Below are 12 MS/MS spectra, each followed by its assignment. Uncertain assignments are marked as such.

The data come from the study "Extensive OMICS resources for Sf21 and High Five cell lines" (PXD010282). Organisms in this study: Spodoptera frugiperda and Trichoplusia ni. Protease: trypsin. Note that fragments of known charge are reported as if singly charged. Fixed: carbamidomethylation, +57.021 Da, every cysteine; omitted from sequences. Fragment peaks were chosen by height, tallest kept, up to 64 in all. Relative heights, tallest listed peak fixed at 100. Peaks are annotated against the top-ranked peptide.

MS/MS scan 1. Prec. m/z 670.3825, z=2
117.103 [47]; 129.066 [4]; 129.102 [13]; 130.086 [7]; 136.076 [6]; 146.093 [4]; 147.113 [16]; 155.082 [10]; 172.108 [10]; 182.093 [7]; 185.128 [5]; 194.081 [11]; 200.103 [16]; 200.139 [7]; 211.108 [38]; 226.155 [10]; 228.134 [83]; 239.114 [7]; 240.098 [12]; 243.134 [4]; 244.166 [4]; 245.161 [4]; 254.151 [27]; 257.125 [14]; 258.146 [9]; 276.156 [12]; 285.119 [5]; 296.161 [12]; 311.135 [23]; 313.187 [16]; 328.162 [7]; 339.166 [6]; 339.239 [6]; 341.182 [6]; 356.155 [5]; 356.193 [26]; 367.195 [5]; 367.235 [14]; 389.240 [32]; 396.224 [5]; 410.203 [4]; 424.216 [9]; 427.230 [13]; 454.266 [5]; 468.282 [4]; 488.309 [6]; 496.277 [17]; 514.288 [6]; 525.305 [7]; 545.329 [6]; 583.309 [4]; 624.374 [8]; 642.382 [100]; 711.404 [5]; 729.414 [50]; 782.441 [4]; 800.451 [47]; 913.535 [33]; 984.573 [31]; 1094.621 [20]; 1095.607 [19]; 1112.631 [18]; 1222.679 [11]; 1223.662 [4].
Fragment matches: y1 at 147.11, y2 at 276.16, y3 at 389.24, y4 at 488.31, y5 at 545.33, y6 at 642.38, y7 at 729.41, y8 at 800.45, y9 at 913.54, y10 at 984.57, y11 at 1112.63, b2 at 228.13, b3 at 356.19, b4 at 427.23, y1-H2O at 129.10, y1-NH3 at 130.09, y2-H2O at 258.15, y6-H2O at 624.37, y7-H2O at 711.40, y8-H2O at 782.44, y11-H2O at 1094.62, y11-NH3 at 1095.61, y12-H2O at 1222.68, y12-NH3 at 1223.66, b2-NH3 at 211.11, b3-NH3 at 339.17, b4-NH3 at 410.20, a2 at 200.14, internal PG at 155.08, internal QA-CO at 172.11, internal AL at 185.13, internal QA at 200.10, internal LE at 243.13, internal PGV at 254.15, internal QQ at 257.13, internal QAL at 313.19, internal QQA at 328.16, internal SPGV at 341.18, internal PGVL at 367.24, internal PGVLE at 496.28
Plausible peptides:
- VQQALASPGVLEK - secure, 99%

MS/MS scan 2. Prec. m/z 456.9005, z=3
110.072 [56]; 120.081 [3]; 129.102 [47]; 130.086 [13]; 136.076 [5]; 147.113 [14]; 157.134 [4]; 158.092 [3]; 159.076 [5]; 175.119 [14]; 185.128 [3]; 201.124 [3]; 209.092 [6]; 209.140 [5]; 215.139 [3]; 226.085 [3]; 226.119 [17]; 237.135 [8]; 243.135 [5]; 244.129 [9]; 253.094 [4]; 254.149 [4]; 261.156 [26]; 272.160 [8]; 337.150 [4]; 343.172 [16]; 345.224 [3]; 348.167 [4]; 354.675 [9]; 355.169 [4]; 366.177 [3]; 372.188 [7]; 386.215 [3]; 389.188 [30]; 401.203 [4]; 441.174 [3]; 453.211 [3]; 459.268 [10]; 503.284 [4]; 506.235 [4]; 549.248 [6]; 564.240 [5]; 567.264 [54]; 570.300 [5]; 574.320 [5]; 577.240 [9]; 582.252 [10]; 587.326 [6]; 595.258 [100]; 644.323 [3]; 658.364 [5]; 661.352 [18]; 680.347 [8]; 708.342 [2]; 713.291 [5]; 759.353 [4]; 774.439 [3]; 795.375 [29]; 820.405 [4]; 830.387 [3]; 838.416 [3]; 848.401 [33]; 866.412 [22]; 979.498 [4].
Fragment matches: y1 at 147.11, y2 at 261.16, y4 at 503.28, y5 at 574.32, y6 at 661.35, y7 at 774.44, b3 at 343.17, b5 at 595.26, b6 at 708.34, b6^2 at 354.68, b7 at 795.38, b8 at 866.41, b9 at 979.50, y1-H2O at 129.10, y1-NH3 at 130.09, y2-NH3 at 244.13, y3-H2O at 372.19, y6-NH3 at 644.32, b4-NH3 at 441.17, b7-H2O^2 at 389.19, b8-H2O at 848.40, a5 at 567.26, a6 at 680.35, a8 at 838.42, internal AL-CO at 157.13, internal SA at 159.08, internal AL at 185.13, internal IS at 201.12, internal LE-CO at 215.14, internal LE at 243.14, internal DH at 253.09, internal ISA-H2O at 254.15, internal ISA at 272.16, internal DHI at 366.18, internal SALE at 401.20, internal DHIS at 453.21, imm. H at 110.07
Plausible peptides:
- RADDHISALENK - secure, 99%

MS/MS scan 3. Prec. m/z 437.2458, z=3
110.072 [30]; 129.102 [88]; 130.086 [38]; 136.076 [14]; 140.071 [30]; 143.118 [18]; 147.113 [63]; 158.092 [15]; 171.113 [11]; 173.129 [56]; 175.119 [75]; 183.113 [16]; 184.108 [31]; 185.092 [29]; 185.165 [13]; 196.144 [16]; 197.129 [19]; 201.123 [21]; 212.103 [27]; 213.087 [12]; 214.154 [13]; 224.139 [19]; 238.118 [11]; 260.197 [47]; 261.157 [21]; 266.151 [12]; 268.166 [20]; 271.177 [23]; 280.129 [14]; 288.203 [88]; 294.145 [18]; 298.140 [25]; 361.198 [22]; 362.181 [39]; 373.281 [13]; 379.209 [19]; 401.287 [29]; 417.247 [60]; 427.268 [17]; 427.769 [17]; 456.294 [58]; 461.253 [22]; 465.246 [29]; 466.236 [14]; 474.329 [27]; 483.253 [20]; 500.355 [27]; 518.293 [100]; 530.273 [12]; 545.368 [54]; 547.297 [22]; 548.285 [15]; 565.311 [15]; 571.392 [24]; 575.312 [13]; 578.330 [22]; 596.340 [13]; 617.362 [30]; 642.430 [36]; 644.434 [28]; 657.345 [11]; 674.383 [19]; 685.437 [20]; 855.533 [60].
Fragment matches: y1 at 175.12, y2 at 288.20, y3 at 417.25, y4 at 518.29, y5 at 617.36, b3 at 379.21, b5 at 565.31, y1-NH3 at 158.09, y2-NH3 at 271.18, b2-H2O at 224.14, b3-H2O at 361.20, b3-NH3 at 362.18, b4-NH3 at 461.25, b5-H2O at 547.30, b5-NH3 at 548.29, a2 at 214.15, imm. H at 110.07
Plausible peptides:
- QIHVSQVTELR - secure, 99%

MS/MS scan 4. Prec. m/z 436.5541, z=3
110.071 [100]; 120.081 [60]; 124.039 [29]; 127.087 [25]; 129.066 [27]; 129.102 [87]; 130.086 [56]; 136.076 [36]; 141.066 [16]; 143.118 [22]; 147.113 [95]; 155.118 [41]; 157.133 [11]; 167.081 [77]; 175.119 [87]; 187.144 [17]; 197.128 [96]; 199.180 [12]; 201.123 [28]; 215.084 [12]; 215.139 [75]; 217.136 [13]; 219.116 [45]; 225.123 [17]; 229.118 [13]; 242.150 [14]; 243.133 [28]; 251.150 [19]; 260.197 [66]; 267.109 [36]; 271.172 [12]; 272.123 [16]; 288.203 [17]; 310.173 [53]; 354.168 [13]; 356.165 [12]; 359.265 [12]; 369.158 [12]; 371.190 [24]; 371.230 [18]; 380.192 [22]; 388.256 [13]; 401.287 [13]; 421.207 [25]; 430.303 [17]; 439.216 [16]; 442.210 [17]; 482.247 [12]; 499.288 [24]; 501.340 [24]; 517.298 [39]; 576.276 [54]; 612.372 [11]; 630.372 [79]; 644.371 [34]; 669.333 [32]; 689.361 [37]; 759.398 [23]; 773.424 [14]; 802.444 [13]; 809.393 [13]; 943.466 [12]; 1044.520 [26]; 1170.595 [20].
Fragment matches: y1 at 147.11, y2 at 310.17, y3 at 439.22, y4 at 576.28, y5 at 689.36, y6 at 802.44, y1-H2O at 129.10, y1-NH3 at 130.09, y3-H2O at 421.21, y8-NH3 at 1044.52, b4-CH4SO at 442.21, a2 at 219.12, internal LHE at 380.19, imm. H at 110.07, imm. Y at 136.08
Plausible peptides:
- M[Oxidation]VQMILHEYK - favoured, 75%
- MVQM[Oxidation]ILHEYK - outside chance, 20%

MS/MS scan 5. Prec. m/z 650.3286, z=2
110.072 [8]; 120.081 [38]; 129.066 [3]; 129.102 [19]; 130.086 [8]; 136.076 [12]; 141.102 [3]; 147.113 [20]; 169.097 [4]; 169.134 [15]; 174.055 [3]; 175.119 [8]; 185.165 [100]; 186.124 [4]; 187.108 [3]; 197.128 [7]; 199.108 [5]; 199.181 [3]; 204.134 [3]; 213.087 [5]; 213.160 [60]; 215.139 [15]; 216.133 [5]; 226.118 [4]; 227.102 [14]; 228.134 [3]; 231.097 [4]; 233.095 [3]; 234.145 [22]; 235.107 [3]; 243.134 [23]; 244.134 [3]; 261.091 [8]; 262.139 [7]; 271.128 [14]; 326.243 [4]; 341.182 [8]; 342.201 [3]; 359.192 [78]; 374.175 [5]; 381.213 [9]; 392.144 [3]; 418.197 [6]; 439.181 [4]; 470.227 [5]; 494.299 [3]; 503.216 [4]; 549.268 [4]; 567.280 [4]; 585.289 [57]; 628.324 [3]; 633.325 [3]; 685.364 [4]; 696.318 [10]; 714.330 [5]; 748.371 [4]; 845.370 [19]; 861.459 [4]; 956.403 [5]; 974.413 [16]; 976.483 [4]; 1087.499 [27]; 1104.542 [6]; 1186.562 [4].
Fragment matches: y1 at 147.11, y2 at 262.14, y3 at 359.19, y5 at 585.29, y6 at 714.33, y7 at 845.37, y8 at 974.41, y9 at 1087.50, y10 at 1186.56, b2 at 213.16, b3 at 326.24, y1-H2O at 129.10, y1-NH3 at 130.09, y3-H2O at 341.18, y4-H2O at 470.23, y5-H2O at 567.28, y6-H2O at 696.32, y8-H2O at 956.40, a2 at 185.17, internal EP-CO at 199.11, internal PD at 213.09, internal IE-CO at 215.14, internal EP at 227.10, internal EM-CO at 233.10, internal IE at 243.13, internal EM at 261.09, internal VIE at 342.20, internal IEM at 374.18, internal PEPD at 439.18, internal IEME at 503.22
Plausible peptides:
- IVIEMEPEPDK - secure, 99%

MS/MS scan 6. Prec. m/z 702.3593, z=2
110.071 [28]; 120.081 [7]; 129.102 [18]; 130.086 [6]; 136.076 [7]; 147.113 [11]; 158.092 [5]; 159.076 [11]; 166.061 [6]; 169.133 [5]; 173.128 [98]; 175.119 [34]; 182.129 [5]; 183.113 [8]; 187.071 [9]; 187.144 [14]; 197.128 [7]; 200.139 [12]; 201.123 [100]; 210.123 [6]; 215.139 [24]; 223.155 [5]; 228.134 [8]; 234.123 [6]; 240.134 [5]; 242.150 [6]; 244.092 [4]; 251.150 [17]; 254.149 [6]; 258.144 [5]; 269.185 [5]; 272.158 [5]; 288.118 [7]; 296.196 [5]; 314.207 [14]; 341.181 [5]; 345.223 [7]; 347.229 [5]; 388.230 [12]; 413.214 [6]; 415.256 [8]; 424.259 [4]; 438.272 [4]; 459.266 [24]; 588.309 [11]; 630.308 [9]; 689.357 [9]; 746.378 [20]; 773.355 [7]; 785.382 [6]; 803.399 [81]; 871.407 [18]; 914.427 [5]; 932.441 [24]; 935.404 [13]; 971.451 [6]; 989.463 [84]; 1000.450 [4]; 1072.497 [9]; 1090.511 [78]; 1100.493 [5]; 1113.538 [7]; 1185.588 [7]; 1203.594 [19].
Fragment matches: y1 at 175.12, y4 at 388.23, y5 at 459.27, y6 at 588.31, y7 at 689.36, y8 at 746.38, y9 at 803.40, y10 at 932.44, y11 at 989.46, y12 at 1090.51, y13 at 1203.59, b2 at 201.12, b3 at 314.21, b4 at 415.26, y1-NH3 at 158.09, y9-H2O at 785.38, y10-H2O at 914.43, y11-H2O at 971.45, y12-H2O at 1072.50, y13-H2O at 1185.59, b2-H2O at 183.11, b3-H2O at 296.20, a2 at 173.13, internal TG at 159.08, internal GE at 187.07, internal LT-CO at 187.14, internal LT-H2O at 197.13, internal LT at 215.14, internal GEG at 244.09, internal LTG-H2O at 254.15, internal LTG at 272.16, internal TGE at 288.12
Plausible peptides:
- SLLTGEGGTEAGGVR - secure, 99%

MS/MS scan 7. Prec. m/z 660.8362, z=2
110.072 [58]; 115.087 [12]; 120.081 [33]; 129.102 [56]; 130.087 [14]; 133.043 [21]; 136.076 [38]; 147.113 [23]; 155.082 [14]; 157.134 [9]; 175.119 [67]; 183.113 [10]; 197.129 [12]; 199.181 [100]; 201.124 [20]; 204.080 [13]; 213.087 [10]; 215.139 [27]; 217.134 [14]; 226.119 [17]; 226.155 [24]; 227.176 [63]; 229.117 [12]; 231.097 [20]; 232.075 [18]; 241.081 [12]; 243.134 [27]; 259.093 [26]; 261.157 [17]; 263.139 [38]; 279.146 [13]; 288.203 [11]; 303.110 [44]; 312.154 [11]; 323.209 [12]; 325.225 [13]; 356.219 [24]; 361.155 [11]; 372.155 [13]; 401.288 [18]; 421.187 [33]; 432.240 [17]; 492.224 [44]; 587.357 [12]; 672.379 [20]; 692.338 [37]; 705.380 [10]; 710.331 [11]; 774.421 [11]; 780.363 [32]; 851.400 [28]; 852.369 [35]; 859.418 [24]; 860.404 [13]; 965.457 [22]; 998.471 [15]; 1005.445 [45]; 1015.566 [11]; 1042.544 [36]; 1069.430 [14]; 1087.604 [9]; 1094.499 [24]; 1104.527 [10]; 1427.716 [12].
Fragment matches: y1 at 147.11, y2 at 261.16, y3 at 421.19, y4 at 492.22, y6 at 692.34, y7 at 852.37, y8 at 965.46, y9 at 1094.50, b2 at 227.18, b3 at 356.22, y1-H2O at 129.10, y1-NH3 at 130.09, a2 at 199.18, internal LCS at 361.16, imm. C(cam) at 133.04
Plausible peptides:
- ILELCSIACNK - secure, 99%

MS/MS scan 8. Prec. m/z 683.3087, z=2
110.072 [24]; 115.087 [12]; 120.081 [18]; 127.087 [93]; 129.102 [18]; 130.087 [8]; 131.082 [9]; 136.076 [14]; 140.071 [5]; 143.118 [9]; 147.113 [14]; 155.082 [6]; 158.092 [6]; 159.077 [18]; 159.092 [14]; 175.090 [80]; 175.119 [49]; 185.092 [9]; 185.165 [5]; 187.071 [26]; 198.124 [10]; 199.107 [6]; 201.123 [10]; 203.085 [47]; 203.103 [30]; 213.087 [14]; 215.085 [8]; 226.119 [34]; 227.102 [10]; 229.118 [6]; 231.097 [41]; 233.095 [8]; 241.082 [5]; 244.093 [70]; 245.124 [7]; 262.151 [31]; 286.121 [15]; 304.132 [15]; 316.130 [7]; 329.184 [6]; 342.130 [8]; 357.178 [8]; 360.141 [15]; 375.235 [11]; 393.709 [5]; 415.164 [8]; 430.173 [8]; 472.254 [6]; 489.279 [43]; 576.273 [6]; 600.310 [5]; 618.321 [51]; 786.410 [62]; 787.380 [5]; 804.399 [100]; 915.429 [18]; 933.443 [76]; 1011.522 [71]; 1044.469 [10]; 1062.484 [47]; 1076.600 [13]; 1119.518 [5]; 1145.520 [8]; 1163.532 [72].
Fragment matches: y1 at 175.12, y2 at 262.15, y3 at 375.24, y4 at 489.28, y5 at 618.32, y6 at 804.40, y7 at 933.44, y8 at 1062.48, y9 at 1163.53, b2 at 203.09, b3 at 304.13, y1-NH3 at 158.09, y2-NH3 at 245.12, y4-NH3 at 472.25, y5-H2O at 600.31, y6-NH3 at 787.38, y7-H2O at 915.43, y8-H2O at 1044.47, y9-H2O at 1145.52, b3-H2O at 286.12, b4-H2O at 415.16, a2 at 175.09, internal IS at 201.12, internal TE-CO at 203.10, internal TE-H2O at 213.09, internal MT-H2O at 215.09, internal TE at 231.10, internal MT at 233.10, internal EN at 244.09, internal EW at 316.13, internal TEE-H2O at 342.13, internal ENI at 357.18, internal TEE at 360.14, internal WEN at 430.17, imm. W at 159.09
Plausible peptides:
- AMTEEWENISR - secure, 99%

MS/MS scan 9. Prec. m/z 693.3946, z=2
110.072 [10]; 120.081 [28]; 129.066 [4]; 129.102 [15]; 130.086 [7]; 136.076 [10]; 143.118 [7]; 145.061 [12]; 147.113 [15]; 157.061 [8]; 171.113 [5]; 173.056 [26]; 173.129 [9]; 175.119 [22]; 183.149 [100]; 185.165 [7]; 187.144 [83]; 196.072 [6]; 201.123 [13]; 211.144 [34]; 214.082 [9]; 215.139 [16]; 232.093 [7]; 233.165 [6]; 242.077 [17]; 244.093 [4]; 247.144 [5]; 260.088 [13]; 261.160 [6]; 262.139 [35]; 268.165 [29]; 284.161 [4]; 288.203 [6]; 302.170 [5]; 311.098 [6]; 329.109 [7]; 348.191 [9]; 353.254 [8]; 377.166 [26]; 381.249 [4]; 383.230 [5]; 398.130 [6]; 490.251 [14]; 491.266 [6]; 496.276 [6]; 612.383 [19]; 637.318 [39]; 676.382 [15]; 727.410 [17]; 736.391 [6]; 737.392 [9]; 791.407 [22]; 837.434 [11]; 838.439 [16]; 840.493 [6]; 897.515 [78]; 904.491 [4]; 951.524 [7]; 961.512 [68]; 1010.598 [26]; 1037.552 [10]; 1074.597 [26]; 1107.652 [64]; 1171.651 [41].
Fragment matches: y1 at 175.12, y2 at 288.20, y5 at 676.38, y6 at 791.41, y7 at 904.49, y8 at 961.51, y9 at 1074.60, y10 at 1171.65, b2 at 215.14, y5-CH4SO at 612.38, y6-CH4SO at 727.41, y7-CH4SO at 840.49, y8-CH4SO at 897.52, y9-CH4SO at 1010.60, y10-CH4SO at 1107.65, a2 at 187.14, internal PLG at 268.17, internal IPLG at 381.25, internal PLGLD at 496.28
Plausible peptides:
- TIPLGLDQM[Oxidation]LLR - secure, 99%

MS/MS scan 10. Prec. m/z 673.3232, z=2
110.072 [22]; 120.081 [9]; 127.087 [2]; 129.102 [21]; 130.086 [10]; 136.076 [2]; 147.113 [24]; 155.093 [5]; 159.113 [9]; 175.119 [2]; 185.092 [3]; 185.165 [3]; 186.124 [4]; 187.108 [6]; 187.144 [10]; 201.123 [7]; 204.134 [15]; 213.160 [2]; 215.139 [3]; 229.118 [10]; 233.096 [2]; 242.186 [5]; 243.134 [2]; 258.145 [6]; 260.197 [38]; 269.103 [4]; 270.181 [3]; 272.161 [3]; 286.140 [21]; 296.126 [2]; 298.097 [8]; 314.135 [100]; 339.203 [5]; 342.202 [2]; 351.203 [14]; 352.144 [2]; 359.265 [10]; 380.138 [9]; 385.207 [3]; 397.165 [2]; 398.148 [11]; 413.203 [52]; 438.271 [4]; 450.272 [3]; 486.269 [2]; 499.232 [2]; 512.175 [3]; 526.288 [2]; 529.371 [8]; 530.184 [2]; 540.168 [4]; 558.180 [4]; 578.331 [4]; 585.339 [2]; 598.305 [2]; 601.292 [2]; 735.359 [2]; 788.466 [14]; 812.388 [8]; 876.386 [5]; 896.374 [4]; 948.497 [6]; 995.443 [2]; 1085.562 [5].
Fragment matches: y1 at 147.11, y2 at 204.13, y3 at 351.20, y4 at 450.27, y6 at 578.33, y8 at 788.47, y9 at 948.50, y10 at 1085.56, b3 at 398.15, b4 at 558.18, b8 at 896.37, b9 at 995.44, y1-H2O at 129.10, y1-NH3 at 130.09, y2-H2O at 186.12, y2-NH3 at 187.11, b3-H2O at 380.14, b4-H2O at 540.17, a2 at 233.10, a4 at 530.18, internal PLGA at 339.20, internal PLGAV at 438.27, internal PLGAVF at 585.34, imm. H at 110.07, imm. F at 120.08
Plausible peptides:
- EMHCPLGAVFGK - secure, 99%

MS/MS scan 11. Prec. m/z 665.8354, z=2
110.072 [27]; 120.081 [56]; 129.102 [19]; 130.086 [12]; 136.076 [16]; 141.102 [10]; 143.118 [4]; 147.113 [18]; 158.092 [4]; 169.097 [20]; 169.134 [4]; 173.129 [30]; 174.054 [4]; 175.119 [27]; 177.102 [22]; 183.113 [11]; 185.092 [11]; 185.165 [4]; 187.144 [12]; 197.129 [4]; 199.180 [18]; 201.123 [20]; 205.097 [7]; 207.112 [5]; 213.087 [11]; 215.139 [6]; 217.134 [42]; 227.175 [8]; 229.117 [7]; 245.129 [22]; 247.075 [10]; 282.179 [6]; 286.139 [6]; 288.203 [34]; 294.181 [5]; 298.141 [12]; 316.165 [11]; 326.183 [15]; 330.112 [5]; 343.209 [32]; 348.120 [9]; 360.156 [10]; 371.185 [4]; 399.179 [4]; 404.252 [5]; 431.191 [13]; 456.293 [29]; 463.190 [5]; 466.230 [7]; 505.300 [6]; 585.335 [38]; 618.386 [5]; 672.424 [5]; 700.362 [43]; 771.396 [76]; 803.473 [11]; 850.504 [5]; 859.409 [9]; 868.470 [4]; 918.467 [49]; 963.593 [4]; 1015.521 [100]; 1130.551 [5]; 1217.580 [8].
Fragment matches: y1 at 175.12, y3 at 343.21, y4 at 456.29, y5 at 585.34, y6 at 700.36, y7 at 771.40, y8 at 918.47, y9 at 1015.52, y10 at 1130.55, y11 at 1217.58, b2 at 201.12, y1-NH3 at 158.09, y3-NH3 at 326.18, b2-H2O at 183.11, b3-H2O at 298.14, a2 at 173.13, internal PA-CO at 141.10, internal PA at 169.10, internal DP-CO at 185.09, internal DP at 213.09, internal PF-CO at 217.13, internal PF at 245.13, internal LPA at 282.18, internal PFA at 316.17, internal DPF at 360.16, internal DPFA at 431.19, imm. F at 120.08
Plausible peptides:
- LSDPFADELPAR - secure, 99%

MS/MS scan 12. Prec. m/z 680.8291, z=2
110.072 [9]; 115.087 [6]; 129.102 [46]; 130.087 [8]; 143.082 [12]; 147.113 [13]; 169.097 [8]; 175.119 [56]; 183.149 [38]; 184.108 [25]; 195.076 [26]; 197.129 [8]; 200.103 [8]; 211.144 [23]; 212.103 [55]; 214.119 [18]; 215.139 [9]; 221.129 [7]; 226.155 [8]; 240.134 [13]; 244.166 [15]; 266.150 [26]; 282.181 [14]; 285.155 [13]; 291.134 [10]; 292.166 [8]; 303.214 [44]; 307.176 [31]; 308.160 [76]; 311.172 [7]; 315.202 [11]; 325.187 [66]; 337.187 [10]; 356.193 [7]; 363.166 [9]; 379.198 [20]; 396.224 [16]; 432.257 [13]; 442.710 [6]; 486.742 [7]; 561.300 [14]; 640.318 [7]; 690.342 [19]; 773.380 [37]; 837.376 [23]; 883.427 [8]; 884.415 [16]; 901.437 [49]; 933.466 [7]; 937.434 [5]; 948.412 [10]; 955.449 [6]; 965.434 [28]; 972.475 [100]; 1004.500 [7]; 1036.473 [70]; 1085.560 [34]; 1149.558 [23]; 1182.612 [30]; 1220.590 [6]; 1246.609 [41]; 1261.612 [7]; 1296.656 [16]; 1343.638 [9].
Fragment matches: y1 at 175.12, y2 at 303.21, y3 at 432.26, y4 at 561.30, y5 at 690.34, y6 at 837.38, y7 at 965.43, y8 at 1036.47, y9 at 1149.56, y10 at 1246.61, b2 at 212.10, b3 at 325.19, b4 at 396.22, y6-CH4SO at 773.38, y7-CH4SO at 901.44, y7-NH3 at 948.41, y8-CH4SO at 972.48, y9-CH4SO at 1085.56, y10-CH4SO at 1182.61, b2-NH3 at 195.08, b3-H2O at 307.18, b3-NH3 at 308.16, b4-NH3 at 379.20, a2 at 184.11, internal PL-CO at 183.15, internal AQ at 200.10, internal PL at 211.14, internal PLA at 282.18
Plausible peptides:
- NPLAQM[Oxidation]EEEKR - secure, 99%